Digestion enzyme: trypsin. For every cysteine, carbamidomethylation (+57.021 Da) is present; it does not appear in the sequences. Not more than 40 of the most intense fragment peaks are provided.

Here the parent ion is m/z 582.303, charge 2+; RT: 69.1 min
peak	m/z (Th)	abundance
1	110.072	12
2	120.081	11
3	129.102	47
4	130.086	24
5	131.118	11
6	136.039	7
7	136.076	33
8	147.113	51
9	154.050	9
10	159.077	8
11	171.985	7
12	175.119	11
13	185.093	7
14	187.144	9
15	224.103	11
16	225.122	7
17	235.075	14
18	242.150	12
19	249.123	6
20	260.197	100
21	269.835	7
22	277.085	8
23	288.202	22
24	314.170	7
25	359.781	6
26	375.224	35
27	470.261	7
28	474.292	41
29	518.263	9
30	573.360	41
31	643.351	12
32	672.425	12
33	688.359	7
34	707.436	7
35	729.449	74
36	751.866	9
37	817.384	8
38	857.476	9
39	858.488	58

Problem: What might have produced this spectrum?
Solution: ASM(+15.99)EGVVVDIK, confident

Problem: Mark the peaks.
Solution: {"y1": 147.11, "y2": 260.20, "y3": 375.22, "y4": 474.29, "y5": 573.36, "y6": 672.43, "y7": 729.45, "y8": 858.49, "b2": 159.08, "y1-H2O": 129.10, "y1-NH3": 130.09, "int(SM(+15.99))": 235.08, "int(M(+15.99)E)": 277.09, "int(VVD)": 314.17}

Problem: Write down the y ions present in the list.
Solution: y1, y2, y3, y4, y5, y6, y7 and y8.